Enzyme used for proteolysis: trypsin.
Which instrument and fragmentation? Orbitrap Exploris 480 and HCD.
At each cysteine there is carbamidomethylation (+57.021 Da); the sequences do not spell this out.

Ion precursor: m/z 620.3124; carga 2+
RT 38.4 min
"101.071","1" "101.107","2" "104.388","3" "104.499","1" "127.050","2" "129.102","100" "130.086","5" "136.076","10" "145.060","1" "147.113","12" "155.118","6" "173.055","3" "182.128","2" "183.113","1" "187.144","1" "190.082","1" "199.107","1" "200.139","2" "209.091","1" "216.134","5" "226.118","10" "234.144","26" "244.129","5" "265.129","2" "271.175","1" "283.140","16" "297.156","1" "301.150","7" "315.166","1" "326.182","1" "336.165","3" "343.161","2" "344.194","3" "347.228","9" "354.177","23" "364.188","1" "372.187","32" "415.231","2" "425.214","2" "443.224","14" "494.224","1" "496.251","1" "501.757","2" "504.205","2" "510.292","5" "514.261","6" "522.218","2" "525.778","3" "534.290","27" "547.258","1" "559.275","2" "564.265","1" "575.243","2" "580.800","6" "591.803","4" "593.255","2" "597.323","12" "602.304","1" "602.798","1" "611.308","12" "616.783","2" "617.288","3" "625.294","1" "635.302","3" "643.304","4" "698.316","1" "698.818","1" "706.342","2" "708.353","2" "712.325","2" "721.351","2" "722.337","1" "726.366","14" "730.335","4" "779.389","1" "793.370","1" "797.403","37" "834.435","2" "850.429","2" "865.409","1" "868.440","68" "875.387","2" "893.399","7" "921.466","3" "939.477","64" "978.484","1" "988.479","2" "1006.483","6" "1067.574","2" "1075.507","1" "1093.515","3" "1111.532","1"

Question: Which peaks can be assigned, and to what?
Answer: 147.11 y1 | 234.14 y2 | 347.23 y3 | 510.29 y4 | 597.32 y5 | 726.37 y6 | 797.40 y7 | 868.44 y8 | 939.48 y9 | 1067.57 y10 | 534.29 y10++ | 591.80 y11++ | 173.06 b2 | 301.15 b3 | 372.19 b4 | 443.22 b5 | 514.26 b6 | 643.30 b7 | 730.34 b8 | 893.40 b9 | 1006.48 b10 | 1093.52 b11 | 547.26 b11++ | 129.10 y1-H2O | 130.09 y1-NH3 | 216.13 y2-H2O | 708.35 y6-H2O | 779.39 y7-H2O | 850.43 y8-H2O | 921.47 y9-H2O | 525.78 y10-NH3++ | 283.14 b3-H2O | 354.18 b4-H2O | 425.21 b5-H2O | 496.25 b6-H2O | 625.29 b7-H2O | 712.33 b8-H2O | 875.39 b9-H2O | 988.48 b10-H2O | 1075.51 b11-H2O | 145.06 a2 | 344.19 a4 | 415.23 a5 | 865.41 a9 | 978.48 a10 | 611.31 prec-H2O++ | 200.14 KA internal | 244.13 DK internal | 271.18 KAA internal | 315.17 DKA internal | 343.16 AAAE internal | 364.19 SYL internal | 101.11 imm(K) | 136.08 imm(Y)

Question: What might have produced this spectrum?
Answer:
1) GDKAAAESYLSK (prob. 0.99)

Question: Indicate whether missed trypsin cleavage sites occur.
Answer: 1, C-terminal to K3.

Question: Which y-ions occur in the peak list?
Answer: y1, y2, y3, y4, y5, y6, y7, y8, y9, y10 and y11.

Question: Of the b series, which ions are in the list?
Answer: b2, b3, b4, b5, b6, b7, b8, b9, b10 and b11.

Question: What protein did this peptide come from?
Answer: Tetratricopeptide repeat protein (DWZ32_02800, A0AB37MDR2, Bacteroides intestinalis), residues 434 to 445; it is shared, with other genes numbering 1.